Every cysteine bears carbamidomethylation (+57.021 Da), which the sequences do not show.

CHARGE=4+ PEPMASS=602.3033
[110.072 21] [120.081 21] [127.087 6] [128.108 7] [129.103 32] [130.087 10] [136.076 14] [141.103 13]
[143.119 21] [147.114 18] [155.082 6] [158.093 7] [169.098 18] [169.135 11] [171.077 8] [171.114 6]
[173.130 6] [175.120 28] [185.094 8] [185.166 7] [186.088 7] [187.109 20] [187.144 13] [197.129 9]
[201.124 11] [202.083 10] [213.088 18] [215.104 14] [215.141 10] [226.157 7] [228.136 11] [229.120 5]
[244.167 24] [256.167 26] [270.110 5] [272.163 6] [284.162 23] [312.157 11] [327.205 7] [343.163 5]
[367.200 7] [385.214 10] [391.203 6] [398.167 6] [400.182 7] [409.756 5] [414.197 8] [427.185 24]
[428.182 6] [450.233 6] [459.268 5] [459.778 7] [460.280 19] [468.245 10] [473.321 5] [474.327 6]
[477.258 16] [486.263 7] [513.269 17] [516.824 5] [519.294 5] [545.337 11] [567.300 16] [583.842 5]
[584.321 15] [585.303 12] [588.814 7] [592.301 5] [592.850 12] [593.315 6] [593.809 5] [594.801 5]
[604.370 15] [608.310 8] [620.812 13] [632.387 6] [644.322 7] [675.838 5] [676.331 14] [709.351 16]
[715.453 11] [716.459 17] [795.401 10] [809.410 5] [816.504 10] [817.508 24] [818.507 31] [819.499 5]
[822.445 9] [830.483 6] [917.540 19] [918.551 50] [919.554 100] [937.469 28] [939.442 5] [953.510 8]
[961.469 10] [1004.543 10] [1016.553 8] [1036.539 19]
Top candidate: VDINAPDVDVQGPDW(ox)HLKM(ox)PK [weak, 60%]; or VDINAPDVDVQGPDWH(ox)LKM(ox)PK [very weak, 15%]; or other [very weak, 25%]
The fragments leave the site open.
Peak assignments under the best match: 147.114 y1, 244.167 y2, 391.203 y3, 519.294 y4, 632.387 y5, 486.263 y7^2+, 592.301 y9^2+, 620.812 y10^2+, 215.104 b2, 513.269 b5, 939.442 b9, 129.103 y1-18, 130.087 y1-17, 226.157 y2-18, 327.205 y3-64, 588.814 y10-64^2+, 675.838 y11-18^2+, 676.331 y11-17^2+, 187.109 a2, 110.072 H immonium

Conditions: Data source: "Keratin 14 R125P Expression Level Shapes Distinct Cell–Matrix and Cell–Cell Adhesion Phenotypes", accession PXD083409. The sample was obtained from Homo sapiens. Conditions of this sample: material: integrin adhesion complexes from keratinocytes; time: 72 h culture; extract: DTBP-crosslinked integrin adhesion complex isolation, in-gel trypsin digestion. The digestion used trypsin. MS instrument: Q Exactive HF.